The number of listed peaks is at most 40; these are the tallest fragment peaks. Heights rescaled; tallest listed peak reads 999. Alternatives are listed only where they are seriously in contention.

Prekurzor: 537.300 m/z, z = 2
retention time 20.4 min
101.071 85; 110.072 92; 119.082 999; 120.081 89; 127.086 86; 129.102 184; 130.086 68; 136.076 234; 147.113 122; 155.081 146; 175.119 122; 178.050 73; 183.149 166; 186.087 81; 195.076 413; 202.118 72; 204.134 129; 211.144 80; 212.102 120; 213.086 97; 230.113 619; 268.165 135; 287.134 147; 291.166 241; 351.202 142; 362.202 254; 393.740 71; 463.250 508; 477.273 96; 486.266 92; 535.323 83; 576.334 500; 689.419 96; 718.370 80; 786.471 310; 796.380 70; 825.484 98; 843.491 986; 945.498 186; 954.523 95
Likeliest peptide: TQGPILTASGK picked at isotope +1 (confidence 90%)
Elemental formula: C46H81N13O16; Explained intensity: 68%; Source protein: Spermatid perinuclear RNA-binding protein (STRBP, Q96SI9); Order taken from the database: T1-Q2
Explained peaks: immonium Q 101.071; internal GP-CO 127.086; y1-H2O 129.102; y1-NH3 130.086; y1 147.113; internal GP 155.081; internal PI-CO 183.149; internal QG 186.087; a2 202.118; y2 204.134; internal PI 211.144; b2-H2O 212.102; b2-NH3 213.086; b2 230.113; internal GPI 268.165; b3 287.134; y3 291.166; y4 362.202; y8^2+ 393.740; y5 463.250; y10-H2O^2+ 477.273; y6 576.334; y7 689.419; y8 786.471; y9-H2O 825.484; y9 843.491; y10-NH3 954.523

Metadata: The sample was taken from Homo sapiens. Peptides were generated by digestion with trypsin. Fragmented using HCD.